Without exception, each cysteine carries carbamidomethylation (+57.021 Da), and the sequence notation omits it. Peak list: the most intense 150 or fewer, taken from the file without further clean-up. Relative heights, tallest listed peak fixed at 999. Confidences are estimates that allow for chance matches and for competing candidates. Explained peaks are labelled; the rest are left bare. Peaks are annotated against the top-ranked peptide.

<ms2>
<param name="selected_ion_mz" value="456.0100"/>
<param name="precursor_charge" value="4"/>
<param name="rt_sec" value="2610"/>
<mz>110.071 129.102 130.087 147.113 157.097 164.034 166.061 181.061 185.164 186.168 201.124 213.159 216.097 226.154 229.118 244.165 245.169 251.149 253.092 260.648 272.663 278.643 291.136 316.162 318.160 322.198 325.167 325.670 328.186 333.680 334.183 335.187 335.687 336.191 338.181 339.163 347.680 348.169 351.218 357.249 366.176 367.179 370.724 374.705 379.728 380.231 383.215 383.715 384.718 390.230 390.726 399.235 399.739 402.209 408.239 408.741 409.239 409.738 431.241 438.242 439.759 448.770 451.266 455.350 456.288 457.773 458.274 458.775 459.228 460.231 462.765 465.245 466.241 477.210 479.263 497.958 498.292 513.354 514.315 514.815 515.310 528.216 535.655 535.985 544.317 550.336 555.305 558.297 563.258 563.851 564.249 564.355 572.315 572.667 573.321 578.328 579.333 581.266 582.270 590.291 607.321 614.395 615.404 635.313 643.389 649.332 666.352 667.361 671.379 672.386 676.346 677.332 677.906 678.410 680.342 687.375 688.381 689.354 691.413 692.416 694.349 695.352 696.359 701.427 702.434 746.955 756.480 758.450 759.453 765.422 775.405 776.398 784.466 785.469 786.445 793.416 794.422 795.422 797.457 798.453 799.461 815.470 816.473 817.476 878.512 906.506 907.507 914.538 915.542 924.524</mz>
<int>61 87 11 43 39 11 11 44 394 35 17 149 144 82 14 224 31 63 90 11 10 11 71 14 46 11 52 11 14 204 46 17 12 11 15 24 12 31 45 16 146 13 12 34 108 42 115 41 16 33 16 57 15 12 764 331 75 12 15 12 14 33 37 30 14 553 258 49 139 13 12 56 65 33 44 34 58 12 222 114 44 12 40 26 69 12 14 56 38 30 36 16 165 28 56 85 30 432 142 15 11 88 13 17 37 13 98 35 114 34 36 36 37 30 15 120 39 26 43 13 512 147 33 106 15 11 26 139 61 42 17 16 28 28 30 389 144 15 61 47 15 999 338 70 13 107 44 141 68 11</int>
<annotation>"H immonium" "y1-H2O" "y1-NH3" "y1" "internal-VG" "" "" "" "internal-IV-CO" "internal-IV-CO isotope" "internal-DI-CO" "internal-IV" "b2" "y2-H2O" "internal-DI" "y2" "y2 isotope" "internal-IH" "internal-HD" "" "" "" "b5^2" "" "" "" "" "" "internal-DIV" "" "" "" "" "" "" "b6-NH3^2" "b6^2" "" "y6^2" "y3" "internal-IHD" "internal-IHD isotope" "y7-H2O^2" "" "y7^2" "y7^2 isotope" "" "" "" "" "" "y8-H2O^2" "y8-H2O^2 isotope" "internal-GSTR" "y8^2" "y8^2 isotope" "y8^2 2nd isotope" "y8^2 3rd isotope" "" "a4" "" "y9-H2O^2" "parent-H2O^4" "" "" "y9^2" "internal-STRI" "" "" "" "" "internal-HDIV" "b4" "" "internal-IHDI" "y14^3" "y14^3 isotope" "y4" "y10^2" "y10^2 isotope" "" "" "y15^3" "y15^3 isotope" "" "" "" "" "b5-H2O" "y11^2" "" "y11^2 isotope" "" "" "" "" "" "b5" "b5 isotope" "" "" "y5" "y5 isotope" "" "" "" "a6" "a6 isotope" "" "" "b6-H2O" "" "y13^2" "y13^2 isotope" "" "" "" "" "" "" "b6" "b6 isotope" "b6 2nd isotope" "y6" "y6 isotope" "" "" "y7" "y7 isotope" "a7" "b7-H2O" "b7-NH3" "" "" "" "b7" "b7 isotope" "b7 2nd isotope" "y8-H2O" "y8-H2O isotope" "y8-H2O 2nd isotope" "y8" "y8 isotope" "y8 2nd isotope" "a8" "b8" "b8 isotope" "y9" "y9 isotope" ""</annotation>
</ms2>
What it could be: {"SQIHDIVLVGGSTRIPK picked at isotope +1": "probable"}
Share of listed intensity explained: 79%
Bond coverage: 15 of 16
Protein match: Heat shock cognate 71 kDa protein (HSPA8, P11142)
Taxon: Homo sapiens

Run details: The biological material was derived from Homo sapiens. The protein sample was treated with trypsin for digestion. Acquired with HCD fragmentation.